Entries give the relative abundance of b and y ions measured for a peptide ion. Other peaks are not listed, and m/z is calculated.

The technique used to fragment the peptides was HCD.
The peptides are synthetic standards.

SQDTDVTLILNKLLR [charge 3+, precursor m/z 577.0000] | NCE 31
175.119 8 y1
216.098 48 b2
288.203 5 y2
322.216 2 y5++
331.125 9 b3
378.758 5 y6++
401.287 8 y3
432.173 2 b4
435.300 6 y7++
491.842 8 y8++
529.382 6 y4
542.366 23 y9++
591.900 19 y10++
643.425 22 y5
649.414 19 y11++
699.938 29 y12++
747.316 1 b7
756.509 41 y6
757.451 100 y13++
821.480 2 y14++
869.593 29 y7
982.677 16 y8
1083.725 25 y9
1182.793 2 y10
1297.820 1 y11

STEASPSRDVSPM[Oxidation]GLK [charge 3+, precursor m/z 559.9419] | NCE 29
147.113 5 y1
189.087 26 b2
260.197 1 y2
281.157 1 y5++
317.218 3 y3
318.130 5 b3
389.167 3 b4
553.287 2 y10++
561.307 8 y5
601.814 30 y11++
645.330 41 y12++
648.339 5 y6
680.848 77 y13++
745.369 100 y14++
747.407 2 y7
795.893 4 y15++

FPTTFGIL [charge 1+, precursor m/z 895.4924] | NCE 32
245.128 64 b2
346.176 66 b3
447.224 100 b4
594.292 46 b5
651.314 64 b6
748.424 30 y7
764.398 63 b7

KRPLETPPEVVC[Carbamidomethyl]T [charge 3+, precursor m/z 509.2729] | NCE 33
120.066 60 y1
280.096 59 y2
285.203 4 b2
312.695 2 b5++
363.219 8 b6++
379.165 2 y3
411.745 12 b7++
460.272 11 b8++
524.793 69 b9++
574.327 100 b10++
623.861 32 b11++
703.877 6 b12++
725.430 15 b6
822.483 2 b7
1048.579 12 b9
1147.647 9 b10
1246.715 2 b11

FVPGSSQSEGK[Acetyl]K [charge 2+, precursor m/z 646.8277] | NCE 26
247.144 3 b2
523.759 100 y10++
590.314 1 y5
892.437 1 y8
949.458 2 y9
1046.511 12 y10